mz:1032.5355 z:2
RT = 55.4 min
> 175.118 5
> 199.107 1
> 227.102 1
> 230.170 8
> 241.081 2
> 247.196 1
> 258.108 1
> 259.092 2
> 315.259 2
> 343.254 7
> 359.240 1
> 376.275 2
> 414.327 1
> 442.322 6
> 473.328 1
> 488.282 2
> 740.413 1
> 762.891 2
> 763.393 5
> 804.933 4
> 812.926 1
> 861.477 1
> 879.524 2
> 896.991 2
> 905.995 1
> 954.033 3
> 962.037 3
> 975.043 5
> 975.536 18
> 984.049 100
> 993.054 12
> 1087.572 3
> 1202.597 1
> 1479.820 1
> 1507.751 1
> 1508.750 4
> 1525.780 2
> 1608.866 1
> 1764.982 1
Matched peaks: {"y1": 175.12, "whole tag": 230.17, "a1": 315.26, "b1": 343.25, "y3": 359.24, "a2": 414.33, "b2": 442.32, "y4": 488.28, "y13-H3PO4++": 762.89, "b6-H3PO4": 879.52, "y9": 1087.57, "y10": 1202.60}
Candidate: [+229.1629]-LVPS[+79.9663]RDQTLQEELAR [90%]
Calculated monoisotopic mass: 2063.0615 Da
Backbone bonds with an ion: 7 of 14
Precursor neutral mass: 2063.056 Da
Order not shown by the fragments: P3-R5, Q7-E11, L13-A14

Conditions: This sample is of Mus musculus origin. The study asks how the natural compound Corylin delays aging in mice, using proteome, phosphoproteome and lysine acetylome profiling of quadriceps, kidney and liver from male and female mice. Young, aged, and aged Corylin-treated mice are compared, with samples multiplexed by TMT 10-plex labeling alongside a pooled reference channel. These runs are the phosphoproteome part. The sample: strain: C57BL/6J; material: quadriceps muscle; extract: TiO2 phosphopeptide enrichment (acetyl-lysine flow-through); sex: female; mixed groups: young, aged, aged + Corylin, pooled reference. Digested with trypsin. Spectrometer: Orbitrap Fusion Lumos.